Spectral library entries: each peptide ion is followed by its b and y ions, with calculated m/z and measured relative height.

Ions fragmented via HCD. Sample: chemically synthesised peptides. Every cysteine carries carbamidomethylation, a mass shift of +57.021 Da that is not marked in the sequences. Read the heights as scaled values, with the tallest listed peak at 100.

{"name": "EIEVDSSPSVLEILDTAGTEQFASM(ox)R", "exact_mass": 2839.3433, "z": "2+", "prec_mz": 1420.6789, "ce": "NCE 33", "peak_list": [[175.12,39,"y1"],[243.13,100,"b2"],[372.18,79,"b3"],[409.19,26,"y3"],[471.24,19,"b4"],[480.22,30,"y4"],[586.27,22,"b5"],[627.29,28,"y5"],[755.35,29,"y6"],[1042.46,63,"y9"],[1113.50,50,"y10"],[1214.55,77,"y11"],[1329.57,60,"y12"],[1442.66,85,"y13"],[1555.74,27,"y14"],[1684.78,51,"y15"],[1797.87,21,"y16"]]}

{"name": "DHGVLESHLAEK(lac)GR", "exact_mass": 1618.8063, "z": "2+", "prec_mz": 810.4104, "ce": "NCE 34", "peak_list": [[175.12,100,"y1"],[232.14,28,"y2"],[253.09,58,"b2"],[310.11,50,"b3"],[409.18,38,"b4"],[632.34,30,"y5"],[969.51,51,"y8"],[1098.55,42,"y9"],[1211.64,52,"y10"],[1367.73,25,"y12"]]}

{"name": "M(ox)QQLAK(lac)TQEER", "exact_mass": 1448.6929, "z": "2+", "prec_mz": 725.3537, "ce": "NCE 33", "peak_list": [[175.12,13,"y1"],[276.10,40,"b2"],[304.16,15,"y2"],[404.16,43,"b3"],[431.72,2,"y6^2+"],[433.20,9,"y3"],[467.24,1,"y7^2+"],[517.24,11,"b4"],[523.78,1,"y8^2+"],[561.26,13,"y4"],[587.81,1,"y9^2+"],[588.28,4,"b5"],[662.31,50,"y5"],[788.40,2,"b6"],[862.43,55,"y6"],[889.44,1,"b7"],[933.46,100,"y7"],[1046.55,76,"y8"],[1174.61,60,"y9"],[1302.66,6,"y10"]]}

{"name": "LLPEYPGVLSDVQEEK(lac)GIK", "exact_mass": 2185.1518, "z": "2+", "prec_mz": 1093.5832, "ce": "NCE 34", "peak_list": [[147.11,20,"y1"],[227.18,10,"b2"],[317.22,16,"y3"],[517.33,20,"y4"],[646.38,17,"y5"],[775.42,19,"y6"],[785.92,30,"y14^2+"],[867.45,14,"y15^2+"],[903.48,16,"y7"],[1002.55,24,"y8"],[1117.57,16,"y9"],[1204.61,42,"y10"],[1317.69,52,"y11"],[1473.78,16,"y13"],[1570.83,100,"y14"],[1733.90,9,"y15"]]}

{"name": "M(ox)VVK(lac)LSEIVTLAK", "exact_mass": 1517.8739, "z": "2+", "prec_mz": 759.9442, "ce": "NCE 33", "peak_list": [[147.11,31,"y1"],[218.15,24,"y2"],[247.11,65,"b2"],[331.23,15,"y3"],[346.18,100,"b3"],[432.28,34,"y4"],[531.35,19,"y5"],[546.30,24,"b4"],[587.36,6,"y10^2+"],[636.89,6,"y11^2+"],[644.43,11,"y6"],[659.38,6,"b5"],[773.48,12,"y7"],[860.51,90,"y8"],[973.59,92,"y9"],[1173.71,80,"y10"],[1272.78,51,"y11"]]}

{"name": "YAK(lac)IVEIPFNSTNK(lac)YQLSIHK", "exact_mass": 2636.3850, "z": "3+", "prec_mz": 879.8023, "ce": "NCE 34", "peak_list": [[147.11,8,"y1"],[235.11,7,"b2"],[284.17,21,"y2"],[397.26,6,"y3"],[435.22,100,"b3"],[444.75,1,"y7^2+"],[484.29,16,"y4"],[548.31,11,"b4"],[597.37,13,"y5"],[647.38,5,"b5"],[725.43,8,"y6"],[752.89,3,"y12^2+"],[776.42,10,"b6"],[826.43,3,"y13^2+"],[874.95,39,"y14^2+"],[875.46,34,"b14^2+"],[888.49,19,"y7"],[889.50,15,"b7"],[931.49,7,"y15^2+"],[1088.61,7,"y8"],[1202.65,16,"y9"],[1303.70,11,"y10"],[1390.73,14,"y11"],[1504.78,14,"y12"],[1651.84,6,"y13"],[1748.90,20,"y14"],[1749.91,19,"b14"]]}

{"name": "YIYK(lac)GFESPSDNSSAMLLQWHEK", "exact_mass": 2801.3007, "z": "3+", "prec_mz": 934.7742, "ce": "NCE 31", "peak_list": [[147.11,7,"y1"],[276.16,20,"y2"],[277.15,100,"b2"],[364.18,52,"y5^2+"],[413.21,57,"y3"],[420.72,3,"y6^2+"],[440.22,20,"b3"],[477.26,17,"y7^2+"],[487.24,2,"b7^2+"],[542.78,3,"y8^2+"],[578.30,7,"y9^2+"],[599.29,57,"y4"],[621.82,1,"y10^2+"],[640.33,12,"b4"],[697.36,3,"b5"],[722.36,6,"y12^2+"],[727.35,35,"y5"],[737.33,1,"b12^2+"],[779.87,13,"y13^2+"],[780.85,8,"b13^2+"],[840.44,49,"y6"],[844.42,4,"b6"],[859.88,1,"b15^2+"],[871.91,54,"y15^2+"],[915.43,24,"y16^2+"],[953.52,43,"y7"],[973.47,8,"b7"],[979.95,4,"y17^2+"],[981.94,2,"b17^2+"],[1038.49,2,"b18^2+"],[1053.48,4,"y18^2+"],[1060.50,9,"b8"],[1081.99,11,"y19^2+"],[1084.56,29,"y8"],[1155.60,26,"y9"],[1157.55,1,"b9"],[1182.05,14,"y20^2+"],[1242.63,22,"y10"],[1244.58,2,"b10"],[1263.58,2,"y21^2+"],[1264.08,4,"b21^2+"],[1329.66,10,"y11"],[1443.70,15,"y12"],[1558.73,2,"y13"],[1560.69,1,"b13"],[1645.76,1,"y14"],[1742.82,16,"y15"],[1829.85,6,"y16"],[1849.79,2,"b16"],[1958.89,1,"y17"]]}

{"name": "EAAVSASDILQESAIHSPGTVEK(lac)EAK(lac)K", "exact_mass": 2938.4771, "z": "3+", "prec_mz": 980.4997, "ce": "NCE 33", "peak_list": [[147.11,42,"y1"],[201.09,90,"b2"],[272.12,100,"b3"],[347.23,34,"y2"],[371.19,37,"b4"],[418.27,40,"y3"],[863.45,44,"y15^2+"],[1048.55,42,"y18^2+"],[1076.58,42,"y8"],[1206.12,36,"y21^2+"],[1230.66,85,"y10"],[1241.64,40,"y22^2+"],[1285.15,80,"y23^2+"],[1317.69,67,"y11"],[1454.75,61,"y12"]]}

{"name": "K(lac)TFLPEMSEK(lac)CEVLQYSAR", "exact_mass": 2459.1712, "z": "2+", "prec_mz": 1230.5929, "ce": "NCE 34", "peak_list": [[175.12,21,"y1"],[246.16,7,"y2"],[302.17,47,"b2"],[333.19,15,"y3"],[449.24,100,"b3"],[496.25,15,"y4"],[562.32,6,"b4"],[624.31,23,"y5"],[737.39,22,"y6"],[836.46,12,"y7"],[965.51,16,"y8"]]}

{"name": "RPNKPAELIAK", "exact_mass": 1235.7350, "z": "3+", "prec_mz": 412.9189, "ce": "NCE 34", "peak_list": [[147.11,73,"y1"],[218.15,78,"y2"],[254.16,63,"b2"],[297.18,18,"b5^2+"],[331.23,29,"y3"],[368.20,42,"b3"],[371.23,29,"y7^2+"],[397.22,44,"b7^2+"],[444.32,25,"y4"],[453.76,59,"b8^2+"],[496.30,100,"b4"],[573.36,23,"y5"],[644.40,39,"y6"],[664.39,13,"b6"],[741.45,36,"y7"],[793.43,24,"b7"],[906.52,26,"b8"]]}

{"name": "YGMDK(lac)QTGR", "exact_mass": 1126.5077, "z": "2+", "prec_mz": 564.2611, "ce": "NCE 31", "peak_list": [[175.12,39,"y1"],[221.09,51,"b2"],[232.14,24,"y2"],[331.19,4,"y5^2+"],[333.19,37,"y3"],[352.13,10,"b3"],[388.70,5,"y6^2+"],[454.22,24,"y7^2+"],[461.25,53,"y4"],[467.16,16,"b4"],[482.73,7,"y8^2+"],[661.36,52,"y5"],[667.28,5,"b5"],[776.39,100,"y6"],[795.33,2,"b6"],[896.38,1,"b7"],[907.43,40,"y7"],[953.40,1,"b8"],[964.45,93,"y8"]]}

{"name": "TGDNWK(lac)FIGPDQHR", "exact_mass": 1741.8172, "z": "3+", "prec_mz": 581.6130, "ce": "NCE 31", "peak_list": [[175.12,100,"y1"],[274.10,16,"b3"],[278.14,1,"y4^2+"],[326.66,20,"y5^2+"],[355.17,45,"y6^2+"],[387.67,8,"b6^2+"],[388.15,4,"b4"],[411.71,16,"y7^2+"],[440.24,31,"y3"],[461.21,4,"b7^2+"],[546.26,19,"b9^2+"],[555.26,25,"y4"],[574.23,9,"b5"],[585.31,10,"y9^2+"],[652.32,26,"y5"],[709.34,96,"y6"],[735.37,3,"y11^2+"],[774.34,12,"b6"],[784.86,3,"b13^2+"],[792.88,1,"y12^2+"],[821.39,7,"y13^2+"],[822.42,33,"y7"],[969.49,13,"y8"],[1091.52,1,"b9"],[1169.61,6,"y9"]]}

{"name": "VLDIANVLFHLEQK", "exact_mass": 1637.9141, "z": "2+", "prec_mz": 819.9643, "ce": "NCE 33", "peak_list": [[147.11,3,"y1"],[213.16,1,"b2"],[328.19,3,"b3"],[441.27,1,"b4"],[507.29,1,"y8^2+"],[626.35,12,"b6"],[654.36,2,"y5"],[725.42,5,"b7"],[801.43,100,"y6"],[838.50,2,"b8"],[1013.58,55,"y8"]]}